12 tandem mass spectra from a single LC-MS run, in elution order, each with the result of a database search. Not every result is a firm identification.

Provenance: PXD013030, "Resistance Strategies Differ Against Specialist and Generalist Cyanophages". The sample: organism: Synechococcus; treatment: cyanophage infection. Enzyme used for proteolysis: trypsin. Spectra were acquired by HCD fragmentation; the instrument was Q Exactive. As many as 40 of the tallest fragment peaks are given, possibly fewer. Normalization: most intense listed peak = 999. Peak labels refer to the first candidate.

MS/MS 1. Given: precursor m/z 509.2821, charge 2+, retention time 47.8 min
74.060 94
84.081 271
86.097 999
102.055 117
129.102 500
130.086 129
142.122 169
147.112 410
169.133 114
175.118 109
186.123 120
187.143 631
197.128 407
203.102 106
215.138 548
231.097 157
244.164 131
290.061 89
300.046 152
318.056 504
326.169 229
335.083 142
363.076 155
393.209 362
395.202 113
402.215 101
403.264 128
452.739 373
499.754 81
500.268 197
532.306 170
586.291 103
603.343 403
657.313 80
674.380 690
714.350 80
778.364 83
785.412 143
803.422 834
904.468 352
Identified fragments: 147.112: y(1) +K | 403.264: y(3) +K(+57.02)A | 532.306: y(4) +E | 603.343: y(5) +A | 674.380: y(6) +A | 803.422: y(7) +E | 402.215: y(7)++ | 904.468: y(8) +T | 452.739: y(8)++ | 215.138: b(2) +LT | 129.102: y(1)-H2O | 130.086: y(1)-NH3 | 785.412: y(7)-H2O | 393.209: y(7)-H2O++ | 197.128: b(2)-H2O | 326.169: b(3)-H2O | 187.143: a(2) | 203.102: int(TE-CO) | 231.097: int(TE) | 74.060: T immonium | 84.081: K-NH3 immonium | 86.097: L/I immonium | 102.055: E immonium
What it could be:
- LTEAAEK(+57.02)AK | 0.70
- none of these | 0.30

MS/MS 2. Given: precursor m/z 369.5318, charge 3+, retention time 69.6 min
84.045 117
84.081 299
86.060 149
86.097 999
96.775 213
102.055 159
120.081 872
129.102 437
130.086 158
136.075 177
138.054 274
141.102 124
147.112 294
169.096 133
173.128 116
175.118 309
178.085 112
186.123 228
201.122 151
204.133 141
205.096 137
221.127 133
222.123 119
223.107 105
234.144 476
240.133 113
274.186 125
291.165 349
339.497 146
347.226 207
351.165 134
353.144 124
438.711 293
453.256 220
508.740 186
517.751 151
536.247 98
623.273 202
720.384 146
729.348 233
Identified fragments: 147.112: y(1) +K | 234.144: y(2) +S | 347.226: y(3) +I | 720.384: y(6) +PEF | 453.256: y(7)++ +K(+57.02) | 129.102: y(1)-H2O | 130.086: y(1)-NH3 | 84.045: E-H2O immonium | 84.081: K-NH3 immonium | 86.097: L/I immonium | 102.055: E immonium | 120.081: F immonium
What it could be:
- SNK(+57.02)PEFISK | 0.65
- (+57.02)-SNKPEFISK | 0.10
- none of these | 0.25
The doubt is over which residue is modified.

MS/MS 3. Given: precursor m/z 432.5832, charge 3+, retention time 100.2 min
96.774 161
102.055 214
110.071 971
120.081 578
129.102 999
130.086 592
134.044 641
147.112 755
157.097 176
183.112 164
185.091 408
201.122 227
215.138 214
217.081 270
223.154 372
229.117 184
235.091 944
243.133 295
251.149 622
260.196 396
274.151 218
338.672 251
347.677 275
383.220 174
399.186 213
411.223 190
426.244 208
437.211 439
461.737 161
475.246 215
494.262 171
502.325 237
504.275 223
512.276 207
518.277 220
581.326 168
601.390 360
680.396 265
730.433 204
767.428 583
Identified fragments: 147.112: y(1) +K | 260.196: y(2) +L | 502.325: y(4) +EI | 601.390: y(5) +V | 730.433: y(6) +E | 251.149: b(2) +HL | 437.211: b(4) +AD | 347.677: b(6)++ +KE | 461.737: b(8)++ +VE | 518.277: b(9)++ +I | 129.102: y(1)-H2O | 130.086: y(1)-NH3 | 274.151: b(5)-H2O++ | 338.672: b(6)-H2O++ | 223.154: a(2) | 426.244: parent-H2O+++ | 201.122: int(EV-CO) | 215.138: int(EI-CO) | 229.117: int(EV) | 243.133: int(EI) | 102.055: E immonium | 110.071: H immonium
What it could be:
- HLADKEVEILK picked at isotope +1 | 0.99

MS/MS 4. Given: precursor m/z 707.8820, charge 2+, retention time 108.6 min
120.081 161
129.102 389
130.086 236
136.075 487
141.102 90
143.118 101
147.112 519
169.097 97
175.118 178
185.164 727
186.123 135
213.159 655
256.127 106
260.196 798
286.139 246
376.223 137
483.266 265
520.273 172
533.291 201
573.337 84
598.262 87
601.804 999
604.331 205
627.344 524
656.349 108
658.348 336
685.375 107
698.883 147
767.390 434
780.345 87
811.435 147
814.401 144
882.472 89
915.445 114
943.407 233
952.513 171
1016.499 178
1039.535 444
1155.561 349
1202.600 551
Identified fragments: 147.112: y(1) +K | 260.196: y(2) +I | 533.291: y(5) +GTD | 604.331: y(6) +A | 767.390: y(7) +Y | 952.513: y(8) +K(+57.02) | 1039.535: y(9) +S | 520.273: y(9)++ | 1202.600: y(10) +Y | 601.804: y(10)++ | 658.348: y(11)++ +L | 213.159: b(2) +VL | 376.223: b(3) +Y | 811.435: b(6) +SK(+57.02)Y | 882.472: b(7) +A | 1155.561: b(10) +GTD | 129.102: y(1)-H2O | 130.086: y(1)-NH3 | 185.164: a(2) | 136.075: Y immonium
What it could be:
- VLYSK(+57.02)YAGTDIK | 0.90

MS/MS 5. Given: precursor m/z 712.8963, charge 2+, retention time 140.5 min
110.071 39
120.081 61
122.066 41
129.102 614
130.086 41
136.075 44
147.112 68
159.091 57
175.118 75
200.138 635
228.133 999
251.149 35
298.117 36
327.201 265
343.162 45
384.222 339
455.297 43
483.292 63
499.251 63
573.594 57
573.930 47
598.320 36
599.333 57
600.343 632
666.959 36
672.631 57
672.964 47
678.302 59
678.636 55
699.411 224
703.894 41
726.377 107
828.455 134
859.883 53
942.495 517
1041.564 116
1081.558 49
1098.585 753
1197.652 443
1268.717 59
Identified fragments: 175.118: y(1) +R | 600.343: y(6) | 699.411: y(7) +V | 828.455: y(8) +E | 942.495: y(9) +N | 1041.564: y(10) +V | 1098.585: y(11) +G | 1197.652: y(12) +V | 599.333: y(12)++ | 228.133: b(2) +(+57.02)-VA | 327.201: b(3) +V | 384.222: b(4) +G | 483.292: b(5) +V | 726.377: b(7) +NE | 1081.558: y(11)-NH3 | 129.102: a(1) | 200.138: a(2) | 455.297: a(5) | 703.894: parent-H2O++ | 343.162: int(VNE)
What it could be:
- (+57.02)-VAVGVNEVPSGLAR | 0.65
- none of these | 0.35

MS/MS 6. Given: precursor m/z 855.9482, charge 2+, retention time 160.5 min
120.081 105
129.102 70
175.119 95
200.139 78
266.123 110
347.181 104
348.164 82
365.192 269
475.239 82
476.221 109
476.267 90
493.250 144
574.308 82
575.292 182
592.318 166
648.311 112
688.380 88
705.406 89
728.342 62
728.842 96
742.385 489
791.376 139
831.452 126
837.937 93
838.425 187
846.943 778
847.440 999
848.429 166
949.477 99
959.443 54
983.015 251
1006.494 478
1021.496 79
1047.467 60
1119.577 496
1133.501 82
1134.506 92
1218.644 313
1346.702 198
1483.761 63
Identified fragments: none
What it could be: unidentified

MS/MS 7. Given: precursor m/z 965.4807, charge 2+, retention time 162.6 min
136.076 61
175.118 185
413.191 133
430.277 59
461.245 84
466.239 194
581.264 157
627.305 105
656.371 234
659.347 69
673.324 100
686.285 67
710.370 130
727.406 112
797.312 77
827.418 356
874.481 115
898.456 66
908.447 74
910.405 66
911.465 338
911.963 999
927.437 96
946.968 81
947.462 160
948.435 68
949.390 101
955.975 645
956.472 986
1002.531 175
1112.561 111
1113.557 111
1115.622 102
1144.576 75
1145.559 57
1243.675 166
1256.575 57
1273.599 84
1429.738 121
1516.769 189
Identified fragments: 175.118: y(1) +R | 430.277: y(4) +AIA | 656.371: y(6) +PE | 727.406: y(7) +A | 874.481: y(8) +F | 1002.531: y(9) +Q | 1115.622: y(10) +I | 1243.675: y(12) +GA | 1429.738: y(14) +GE | 1516.769: y(15) +S | 827.418: y(16)++ +H | 413.191: b(3) +QFH | 686.285: b(6) +SGE | 927.437: b(9) +GAI | 1273.599: b(12) +QFA | 797.312: b(8)-NH3 | 910.405: b(9)-NH3 | 1256.575: b(12)-NH3 | 955.975: parent-H2O++ | 956.472: parent-NH3++
What it could be:
- QFHSGEGAIQFAPEAIAR picked at isotope +1 | 0.99

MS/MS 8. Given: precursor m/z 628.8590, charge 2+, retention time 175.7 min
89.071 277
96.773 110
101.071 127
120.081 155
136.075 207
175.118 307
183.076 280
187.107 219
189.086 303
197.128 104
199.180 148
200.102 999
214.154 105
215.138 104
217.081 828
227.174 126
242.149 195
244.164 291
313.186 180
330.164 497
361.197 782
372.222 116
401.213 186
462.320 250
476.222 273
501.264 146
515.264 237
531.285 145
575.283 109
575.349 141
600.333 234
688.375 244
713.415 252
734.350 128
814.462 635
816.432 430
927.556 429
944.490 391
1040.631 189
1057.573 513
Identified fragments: 244.164: y(2) +PK | 372.222: y(4) +GA | 501.264: y(5) +E | 600.333: y(6) +V | 713.415: y(7) +L | 814.462: y(8) +T | 1040.631: y(10) +IL | 217.081: b(2) +SE | 330.164: b(3) +I | 189.086: a(2)
What it could be:
- SEILTLVEGAPK | 0.99

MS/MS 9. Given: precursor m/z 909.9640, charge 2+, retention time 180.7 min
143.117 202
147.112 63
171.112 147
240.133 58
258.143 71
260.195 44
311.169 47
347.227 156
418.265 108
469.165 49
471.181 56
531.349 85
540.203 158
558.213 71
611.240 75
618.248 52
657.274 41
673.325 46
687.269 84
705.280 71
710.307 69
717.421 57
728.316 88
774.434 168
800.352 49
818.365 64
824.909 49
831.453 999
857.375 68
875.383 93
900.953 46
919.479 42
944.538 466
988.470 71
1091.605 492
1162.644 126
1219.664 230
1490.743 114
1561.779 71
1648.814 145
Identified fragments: 147.112: y(1) +K | 260.195: y(2) +L | 347.227: y(3) +S | 418.265: y(4) +A | 531.349: y(5) +L | 774.434: y(8) +GGE | 831.453: y(9) +G | 944.538: y(10) +I | 1091.605: y(11) +F | 1162.644: y(12) +A | 1219.664: y(13) +G | 1490.743: y(16) +D(-18.01)SS | 1561.779: y(17) +A | 1648.814: y(18) +S | 824.909: y(18)++ | 171.112: b(2) +AV | 258.143: b(3) +S | 728.316: b(9) | 875.383: b(10) +F | 988.470: b(11) +I | 240.133: b(3)-H2O | 311.169: b(4)-H2O | 710.307: b(9)-H2O | 857.375: b(10)-H2O | 143.117: a(2) | 900.953: parent-H2O++
What it could be:
- AVSAD(-18.01)SSGAFIGGGELASLK | 0.40
- AVSADS(-18.01)SGAFIGGGELASLK | 0.25
- AVSADSS(-18.01)GAFIGGGELASLK | 0.25
The doubt is over which residue is modified.

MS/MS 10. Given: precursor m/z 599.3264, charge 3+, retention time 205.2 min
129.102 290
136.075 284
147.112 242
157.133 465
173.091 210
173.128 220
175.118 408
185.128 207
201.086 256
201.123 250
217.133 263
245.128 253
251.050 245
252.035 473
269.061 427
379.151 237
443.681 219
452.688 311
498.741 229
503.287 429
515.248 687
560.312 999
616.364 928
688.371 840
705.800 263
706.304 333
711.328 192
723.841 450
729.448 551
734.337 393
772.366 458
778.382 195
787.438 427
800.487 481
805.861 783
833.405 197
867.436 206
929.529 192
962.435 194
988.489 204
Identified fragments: 147.112: y(1) +K | 503.287: y(4) +ENL | 616.364: y(5) +L | 729.448: y(6) +L | 800.487: y(7) +A | 929.529: y(8) +E | 867.436: b(8) | 498.741: b(9)++ +E | 129.102: y(1)-H2O | 787.438: y(14)-H2O++ | 778.382: b(7)-H2O
What it could be:
- FGK(+57.02)ASFTAEALLENLK | 0.25
- (+57.02)-FGKASFTAEALLENLK | 0.05
- none of these | 0.70
The doubt is over which residue is modified.

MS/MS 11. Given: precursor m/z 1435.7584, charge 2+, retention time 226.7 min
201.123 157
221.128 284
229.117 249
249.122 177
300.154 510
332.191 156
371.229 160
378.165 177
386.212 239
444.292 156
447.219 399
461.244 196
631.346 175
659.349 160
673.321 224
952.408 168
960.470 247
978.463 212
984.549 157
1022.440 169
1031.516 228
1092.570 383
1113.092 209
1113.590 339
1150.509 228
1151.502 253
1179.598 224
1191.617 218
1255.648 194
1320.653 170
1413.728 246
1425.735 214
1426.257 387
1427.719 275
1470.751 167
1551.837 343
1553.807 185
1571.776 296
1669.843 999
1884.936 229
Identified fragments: 444.292: y(4) | 1191.617: y(11) | 1320.653: y(12) +E | 1884.936: y(17) | 1113.092: y(20)++ +ALR | 201.123: b(2) +SL | 984.549: b(9) | 1425.735: parent-H2O++ | 1426.257: parent-NH3++ | 1113.590: y(20)++ isotope
What it could be:
- SLSQVEALRPLQPEESMPFVGEVLGR picked at isotope +2 | 0.60
- none of these | 0.40

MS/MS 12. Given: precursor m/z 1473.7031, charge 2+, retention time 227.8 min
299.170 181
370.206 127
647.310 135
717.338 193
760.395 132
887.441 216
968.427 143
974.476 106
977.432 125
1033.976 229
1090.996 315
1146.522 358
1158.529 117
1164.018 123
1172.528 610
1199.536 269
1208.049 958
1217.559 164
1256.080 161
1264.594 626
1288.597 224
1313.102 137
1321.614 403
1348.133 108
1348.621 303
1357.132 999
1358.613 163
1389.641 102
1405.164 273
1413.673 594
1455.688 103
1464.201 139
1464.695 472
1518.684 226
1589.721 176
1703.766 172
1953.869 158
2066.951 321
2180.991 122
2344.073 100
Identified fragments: 1348.133: y(26)++ | 717.338: b(6) | 887.441: b(8) +GL | 974.476: b(9) +S | 1146.522: b(11) +GD | 1217.559: b(12) +A | 1288.597: b(13) +A | 1389.641: b(14) +T | 1518.684: b(15) +E | 1589.721: b(16) +A | 1703.766: b(17) +N | 1953.869: b(19) +SY | 977.432: b(19)++ | 2066.951: b(20) +I | 1033.976: b(20)++ | 2180.991: b(21) +N | 1090.996: b(21)++ | 2344.073: b(22) +Y | 1172.528: b(22)++ | 1208.049: b(23)++ +A | 1264.594: b(24)++ +I | 1321.614: b(25)++ +N | 1357.132: b(26)++ +A | 1413.673: b(27)++ +L | 1199.536: b(12)-H2O | 968.427: b(19)-H2O++ | 1164.018: b(22)-NH3++ | 1256.080: b(24)-NH3++ | 1313.102: b(25)-NH3++ | 1348.621: b(26)-NH3++ | 1405.164: b(27)-NH3++ | 1464.201: parent-H2O++ | 1464.695: parent-NH3++ | 299.170: int(AIN) | 370.206: int(AINA)
What it could be:
- HIQSNHGLSGDAATEANSYINYAINALT picked at isotope +1 | 0.99